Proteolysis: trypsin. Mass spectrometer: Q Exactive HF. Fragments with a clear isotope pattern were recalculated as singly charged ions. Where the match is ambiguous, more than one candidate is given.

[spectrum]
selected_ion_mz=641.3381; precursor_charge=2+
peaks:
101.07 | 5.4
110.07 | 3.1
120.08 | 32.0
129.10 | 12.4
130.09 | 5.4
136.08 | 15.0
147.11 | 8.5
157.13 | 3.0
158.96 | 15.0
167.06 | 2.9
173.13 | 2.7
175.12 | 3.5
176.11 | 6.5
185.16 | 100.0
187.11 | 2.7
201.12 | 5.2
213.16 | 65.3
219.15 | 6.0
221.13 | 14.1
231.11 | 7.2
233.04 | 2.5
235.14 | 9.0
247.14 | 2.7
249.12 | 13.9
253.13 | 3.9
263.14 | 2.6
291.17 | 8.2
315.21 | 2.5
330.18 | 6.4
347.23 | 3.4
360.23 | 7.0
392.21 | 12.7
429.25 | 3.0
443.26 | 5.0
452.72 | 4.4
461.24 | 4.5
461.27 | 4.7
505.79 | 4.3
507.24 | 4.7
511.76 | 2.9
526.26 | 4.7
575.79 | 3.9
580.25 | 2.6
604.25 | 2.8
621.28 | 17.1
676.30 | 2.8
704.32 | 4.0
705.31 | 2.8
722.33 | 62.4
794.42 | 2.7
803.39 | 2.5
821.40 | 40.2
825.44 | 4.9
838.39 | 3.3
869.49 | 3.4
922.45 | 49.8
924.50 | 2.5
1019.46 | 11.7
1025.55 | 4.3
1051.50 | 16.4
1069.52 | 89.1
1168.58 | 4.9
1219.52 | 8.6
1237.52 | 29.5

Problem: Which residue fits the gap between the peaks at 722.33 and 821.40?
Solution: Observed difference: 99.07. Matching residue: valine (V). Residue mass: 99.07.

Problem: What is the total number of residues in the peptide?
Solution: Its length is 12 residues.

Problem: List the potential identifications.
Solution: IVFTVTNDTSGK
Confidence in the match: 0.99

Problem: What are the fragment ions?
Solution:
185.16 a2
1069.52 y10
213.16 b2
722.33 y7
922.45 y9
821.40 y8
120.08 F immonium
621.28 y6
1051.50 y10-H2O
221.13 int FT-CO
249.12 int FT
392.21 y4
129.10 y1-H2O
147.11 y1
291.17 y3
231.11 int FT-H2O
360.23 b3
219.15 int VF-CO
130.09 y1-NH3
201.12 int TV
443.26 b4-H2O
1168.58 y11
526.26 y10-H2O²⁺
507.24 y5
461.27 b4
452.72 y9-H2O²⁺
704.32 y7-H2O
575.79 y11-H2O²⁺
705.31 y7-NH3
604.25 y6-NH3
173.13 int TV-CO
187.11 y2-NH3
247.14 int VF
803.39 y8-H2O

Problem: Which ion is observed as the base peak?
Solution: Ion a2 is the peak at m/z 185.16: the first 2 residues (IV), charge 1+, minus CO.